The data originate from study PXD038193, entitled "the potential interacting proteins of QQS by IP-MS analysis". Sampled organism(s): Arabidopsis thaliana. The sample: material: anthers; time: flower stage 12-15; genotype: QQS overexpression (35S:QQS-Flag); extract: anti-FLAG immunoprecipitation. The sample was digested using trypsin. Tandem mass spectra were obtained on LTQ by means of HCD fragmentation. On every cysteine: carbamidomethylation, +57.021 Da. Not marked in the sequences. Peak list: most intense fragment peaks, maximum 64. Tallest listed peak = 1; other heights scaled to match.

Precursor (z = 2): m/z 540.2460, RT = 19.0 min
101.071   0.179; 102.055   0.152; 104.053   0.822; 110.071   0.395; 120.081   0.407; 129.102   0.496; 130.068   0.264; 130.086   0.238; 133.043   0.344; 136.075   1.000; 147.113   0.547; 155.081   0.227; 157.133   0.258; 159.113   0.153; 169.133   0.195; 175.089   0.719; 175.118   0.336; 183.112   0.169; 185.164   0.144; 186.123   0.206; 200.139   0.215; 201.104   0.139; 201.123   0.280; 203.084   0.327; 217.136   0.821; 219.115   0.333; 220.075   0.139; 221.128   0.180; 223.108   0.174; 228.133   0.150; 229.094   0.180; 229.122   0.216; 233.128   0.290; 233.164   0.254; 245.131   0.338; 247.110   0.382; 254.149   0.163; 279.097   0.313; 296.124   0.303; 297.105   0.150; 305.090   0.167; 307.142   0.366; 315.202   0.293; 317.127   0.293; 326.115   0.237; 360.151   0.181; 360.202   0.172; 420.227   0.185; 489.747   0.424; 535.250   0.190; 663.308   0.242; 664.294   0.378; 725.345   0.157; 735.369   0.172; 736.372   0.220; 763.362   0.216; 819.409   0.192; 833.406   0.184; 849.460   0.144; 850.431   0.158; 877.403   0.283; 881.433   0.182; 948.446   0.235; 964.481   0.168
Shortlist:
- MANVEDLCK	confident
Mods: only the fixed ones
Calculated monoisotopic mass: 1078.4787 Da
Error: -1.2 ppm
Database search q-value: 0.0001
Organism: Arabidopsis thaliana
Precursor neutral mass: 1078.477 Da
Residues whose order the peaks leave open: none
Identified fragments: 102.055 = imm E, 104.053 = imm M, 129.102 = y1-H2O, 130.086 = y1-NH3, 133.043 = imm C(cam), 147.113 = y1, 175.089 = a2, 203.084 = b2, 307.142 = y2, 317.127 = b3, 420.227 = y3, 535.250 = y4, 664.294 = y5, 763.362 = y6, 877.403 = y7, 948.446 = y8